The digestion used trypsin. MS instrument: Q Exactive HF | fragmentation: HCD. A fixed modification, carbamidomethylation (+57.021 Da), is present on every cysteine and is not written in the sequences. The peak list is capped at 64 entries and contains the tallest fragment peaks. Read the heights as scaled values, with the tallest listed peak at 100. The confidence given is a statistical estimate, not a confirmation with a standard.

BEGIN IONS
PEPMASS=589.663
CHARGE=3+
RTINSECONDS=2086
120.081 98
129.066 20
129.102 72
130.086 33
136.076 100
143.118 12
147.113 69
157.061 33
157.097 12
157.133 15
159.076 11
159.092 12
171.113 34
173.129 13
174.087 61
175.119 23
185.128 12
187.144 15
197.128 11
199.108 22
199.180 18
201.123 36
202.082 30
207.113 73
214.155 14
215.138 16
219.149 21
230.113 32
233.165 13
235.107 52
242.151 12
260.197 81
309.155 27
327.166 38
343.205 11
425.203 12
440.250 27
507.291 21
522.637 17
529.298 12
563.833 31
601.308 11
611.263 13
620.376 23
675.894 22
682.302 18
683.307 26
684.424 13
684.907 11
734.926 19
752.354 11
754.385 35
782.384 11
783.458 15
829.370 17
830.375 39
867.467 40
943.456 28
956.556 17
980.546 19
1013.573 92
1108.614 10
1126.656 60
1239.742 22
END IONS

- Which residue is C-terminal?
  Residue: lysine (K).

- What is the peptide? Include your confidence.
    NSPTQIIGGTIRPGDLK, 99%

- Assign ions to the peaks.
  147.113: y1, 260.197: y2, 529.298: y5, 343.205: y6 2+, 956.556: y9, 1013.573: y10, 507.291: y10 2+, 1126.656: y11, 563.833: y11 2+, 1239.742: y12, 620.376: y12 2+, 734.926: y14 2+, 783.458: y15 2+, 522.637: y15 3+, 202.082: b2, 129.102: y1-H2O, 130.086: y1-NH3, 675.894: y13-NH3 2+, 174.087: a2, 309.155: internal-PTQ-H2O, 327.166: internal-PTQ, 440.250: internal-PTQI